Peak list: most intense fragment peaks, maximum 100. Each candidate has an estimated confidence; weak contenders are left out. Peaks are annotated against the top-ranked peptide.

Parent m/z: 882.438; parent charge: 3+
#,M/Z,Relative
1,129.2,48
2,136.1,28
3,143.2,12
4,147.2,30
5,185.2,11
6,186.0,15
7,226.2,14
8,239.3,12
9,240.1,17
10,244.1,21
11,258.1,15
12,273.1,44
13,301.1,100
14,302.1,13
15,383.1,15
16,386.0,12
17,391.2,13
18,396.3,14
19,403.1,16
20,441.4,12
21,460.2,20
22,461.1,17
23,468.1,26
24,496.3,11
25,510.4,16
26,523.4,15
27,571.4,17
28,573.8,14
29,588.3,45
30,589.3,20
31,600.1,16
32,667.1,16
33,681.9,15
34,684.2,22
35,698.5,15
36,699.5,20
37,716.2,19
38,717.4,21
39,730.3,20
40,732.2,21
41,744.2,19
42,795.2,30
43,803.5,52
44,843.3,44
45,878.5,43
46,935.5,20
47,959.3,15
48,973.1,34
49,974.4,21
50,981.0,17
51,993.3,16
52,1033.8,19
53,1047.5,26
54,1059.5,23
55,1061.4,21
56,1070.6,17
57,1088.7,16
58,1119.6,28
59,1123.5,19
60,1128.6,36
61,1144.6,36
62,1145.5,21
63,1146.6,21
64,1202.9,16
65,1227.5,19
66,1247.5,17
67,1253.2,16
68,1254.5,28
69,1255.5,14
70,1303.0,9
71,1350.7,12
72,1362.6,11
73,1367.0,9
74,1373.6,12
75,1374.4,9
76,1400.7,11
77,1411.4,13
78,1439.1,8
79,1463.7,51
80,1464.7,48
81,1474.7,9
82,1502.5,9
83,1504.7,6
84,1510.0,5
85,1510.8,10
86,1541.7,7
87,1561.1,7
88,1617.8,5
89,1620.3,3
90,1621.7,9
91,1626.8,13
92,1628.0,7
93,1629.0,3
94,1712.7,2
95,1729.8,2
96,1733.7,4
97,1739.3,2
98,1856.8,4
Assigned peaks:
147.2,y1
403.1,y3
460.2,y4
588.3,y5
716.2,y6
1144.6,y11
1400.7,y13
383.1,b4
496.3,b5
730.3,b7
843.3,b8
1059.5,b10
573.8,b11++
1373.6,b13
1729.8,b17
129.2,y1-H2O
258.1,y2-NH3
1070.6,y10-NH3
1128.6,b11-H2O
1541.7,b15-NH3
1712.7,b17-NH3
589.3,y5 iso1
1145.5,y11 iso1
1374.4,b13 iso1
Plausible peptides:
  STGHLSFITDSVQQGNGSLQQGQQK (0.98)
PTMs: none
Elemental formula: C110H177N35O41
Calculated mass: 2644.2841 Da
Backbone bonds with an ion: 15 of 24
From protein: C2H2-type domain-containing protein (sp1.S, A0A974HWH2)
Protein's organism: Xenopus laevis
Order not shown by the fragments: S1-H4, S6-F7, T9-D10, G15-G17, S18-L19

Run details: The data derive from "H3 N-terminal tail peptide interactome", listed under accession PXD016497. Biological source: Xenopus laevis. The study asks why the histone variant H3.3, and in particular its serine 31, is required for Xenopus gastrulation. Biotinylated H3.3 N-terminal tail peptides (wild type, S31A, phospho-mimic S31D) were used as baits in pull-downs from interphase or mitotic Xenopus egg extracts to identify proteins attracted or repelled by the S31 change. Proteins were digested with trypsin. Note that the data were acquired on Orbitrap Fusion with HCD fragmentation. Fragment tolerance: 0.5 m/z.